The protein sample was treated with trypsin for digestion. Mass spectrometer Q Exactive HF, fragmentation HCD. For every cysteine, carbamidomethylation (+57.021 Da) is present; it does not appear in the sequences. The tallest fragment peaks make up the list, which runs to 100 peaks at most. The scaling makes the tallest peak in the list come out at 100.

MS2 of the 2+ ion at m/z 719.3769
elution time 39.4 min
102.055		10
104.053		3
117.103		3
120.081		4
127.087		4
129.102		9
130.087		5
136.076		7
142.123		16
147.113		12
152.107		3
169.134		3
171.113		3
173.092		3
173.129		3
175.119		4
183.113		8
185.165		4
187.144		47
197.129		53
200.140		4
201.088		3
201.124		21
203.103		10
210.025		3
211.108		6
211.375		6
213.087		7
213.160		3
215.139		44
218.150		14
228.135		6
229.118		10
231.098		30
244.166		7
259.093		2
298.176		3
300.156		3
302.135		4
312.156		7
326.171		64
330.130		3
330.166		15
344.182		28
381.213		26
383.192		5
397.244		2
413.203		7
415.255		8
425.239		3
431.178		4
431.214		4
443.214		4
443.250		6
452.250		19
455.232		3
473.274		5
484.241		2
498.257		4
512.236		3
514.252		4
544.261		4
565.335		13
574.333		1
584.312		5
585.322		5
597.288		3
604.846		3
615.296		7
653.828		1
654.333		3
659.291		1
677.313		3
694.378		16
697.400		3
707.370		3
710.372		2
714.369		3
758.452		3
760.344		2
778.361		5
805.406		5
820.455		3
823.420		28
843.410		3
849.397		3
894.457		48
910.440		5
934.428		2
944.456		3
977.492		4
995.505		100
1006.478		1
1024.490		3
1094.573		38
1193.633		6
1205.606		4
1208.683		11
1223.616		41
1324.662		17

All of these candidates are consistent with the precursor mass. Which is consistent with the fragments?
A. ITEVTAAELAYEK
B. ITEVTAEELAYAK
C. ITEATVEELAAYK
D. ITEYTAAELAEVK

Choice B, ITEVTAEELAYAK. Matched b and y ions stand at 11 for A, 16 for B, 11 for C and 6 for D.

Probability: 0.99
Fragment ions:
102.055  imm(E)
129.102  y1-H2O
130.087  y1-NH3
136.076  imm(Y)
147.113  y1
173.092  TA internal
187.144  a2
197.129  b2-H2O
200.140  y2-H2O
201.088  AE internal
201.124  y2-NH3
203.103  TE-CO internal
211.108  EV-H2O internal
213.087  TE-H2O internal
215.139  b2
218.150  y2
229.118  EV internal
231.098  TE internal
259.093  EE internal
302.135  TAE internal
312.156  TEV-H2O internal
326.171  b3-H2O
330.130  AEE internal
330.166  TEV internal
344.182  b3
381.213  y3
415.255  a4
425.239  b4-H2O
431.178  TAEE internal
431.214  TEVT internal
443.214  AEEL internal
443.250  b4
452.250  y4
498.257  y9 2+
565.335  y5
653.828  y12-H2O 2+
694.378  y6
710.372  precursor-H2O 2+
805.406  y7-H2O
823.420  y7
894.457  y8
977.492  y9-H2O
995.505  y9
1094.573  y10
1205.606  y11-H2O
1223.616  y11
1324.662  y12